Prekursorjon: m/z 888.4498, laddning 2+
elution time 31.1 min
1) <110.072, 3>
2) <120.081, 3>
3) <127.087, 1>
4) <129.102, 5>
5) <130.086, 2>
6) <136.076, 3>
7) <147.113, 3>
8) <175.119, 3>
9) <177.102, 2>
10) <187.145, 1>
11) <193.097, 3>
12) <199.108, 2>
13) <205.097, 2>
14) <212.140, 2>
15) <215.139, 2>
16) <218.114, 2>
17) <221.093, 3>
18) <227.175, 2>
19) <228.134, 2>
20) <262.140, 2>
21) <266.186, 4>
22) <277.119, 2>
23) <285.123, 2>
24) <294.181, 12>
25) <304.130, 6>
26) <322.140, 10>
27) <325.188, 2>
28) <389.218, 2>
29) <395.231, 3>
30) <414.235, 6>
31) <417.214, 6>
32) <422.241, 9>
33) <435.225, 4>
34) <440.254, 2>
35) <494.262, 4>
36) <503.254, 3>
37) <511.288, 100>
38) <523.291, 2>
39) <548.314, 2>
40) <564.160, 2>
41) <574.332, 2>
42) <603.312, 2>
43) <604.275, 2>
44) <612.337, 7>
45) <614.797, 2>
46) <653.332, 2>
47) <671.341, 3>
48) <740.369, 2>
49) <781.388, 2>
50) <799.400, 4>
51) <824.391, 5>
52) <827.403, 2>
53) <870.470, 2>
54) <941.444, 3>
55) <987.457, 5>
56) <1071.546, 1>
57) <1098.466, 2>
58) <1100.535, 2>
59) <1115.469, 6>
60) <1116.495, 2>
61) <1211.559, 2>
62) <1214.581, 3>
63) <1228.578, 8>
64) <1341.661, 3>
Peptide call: GYTLILC(+71.04)NSHNNLDK (90%)
PTMs: propionamide on C7 | Chemical formula: C76H122N22O25S | Theoretical neutral mass: 1774.8672 Da | Precursor error: +10.0 ppm | Explained intensity: 27% | Bonds covered: 10 of 14 | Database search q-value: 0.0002 | Measured neutral mass: 1774.885 Da | Order not fixed by the main ion series: G1-Y2, L6-C7, N11-L13
Labelled peaks: {"147.113": "y1+", "262.140": "y2+", "603.312": "y5+", "740.369": "y6+", "827.403": "y7+", "941.444": "y8+", "1228.578": "y10+", "614.797": "y10++", "1341.661": "y11+", "671.341": "y11++", "221.093": "b2+", "322.140": "b3+", "435.225": "b4+", "548.314": "b5+", "129.102": "y1-H2O+", "130.086": "y1-NH3+", "1098.466": "y9-NH3+", "1211.559": "y10-NH3+", "304.130": "b3-H2O+", "417.214": "b4-H2O+", "193.097": "a2+", "110.072": "Imm-H", "136.076": "Imm-Y"}

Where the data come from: Digest: trypsin. MS instrument: Q Exactive.